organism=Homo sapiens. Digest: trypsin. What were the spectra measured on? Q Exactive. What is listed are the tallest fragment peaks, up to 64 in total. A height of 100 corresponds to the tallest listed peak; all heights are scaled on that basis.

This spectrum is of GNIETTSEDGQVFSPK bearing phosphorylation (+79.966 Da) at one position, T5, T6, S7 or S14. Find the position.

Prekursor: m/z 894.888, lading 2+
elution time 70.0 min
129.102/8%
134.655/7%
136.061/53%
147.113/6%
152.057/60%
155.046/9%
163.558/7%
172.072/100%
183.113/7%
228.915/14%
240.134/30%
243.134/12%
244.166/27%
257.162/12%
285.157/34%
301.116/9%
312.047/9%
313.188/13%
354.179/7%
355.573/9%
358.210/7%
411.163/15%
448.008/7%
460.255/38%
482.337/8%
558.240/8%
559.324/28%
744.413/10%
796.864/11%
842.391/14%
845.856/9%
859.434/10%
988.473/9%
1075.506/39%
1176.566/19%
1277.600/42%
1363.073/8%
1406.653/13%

y3 at 411.163, y4 at 558.240 and y7 at 842.391 will fit S14 but will not fit S7. Compatible with y3 at 411.163, y4 at 558.240 and y7 at 842.391: S14. Not compatible: T6. Supporting ion data: y3 at 411.163, y4 at 558.240 and y7 at 842.391. Fit: S14, not T5. The modified residue is S14: GNIETTSEDGQVFS(ph)PK.

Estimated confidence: 0.99
Labelled peaks:
y1-H2O	129.102
y1	147.113
b2-NH3	155.046
b2	172.072
int IE	243.134
y2	244.166
a3	257.162
b3	285.157
int DGQ	301.116
y3-H3PO4	313.188
y3	411.163
y4-H3PO4	460.255
y4	558.240
y5-H3PO4	559.324
y7-H3PO4	744.413
y7	842.391
y8-H3PO4	859.434
y9-H3PO4	988.473
y10-H3PO4	1075.506
y11-H3PO4	1176.566
y12-H3PO4	1277.600
y13-H3PO4	1406.653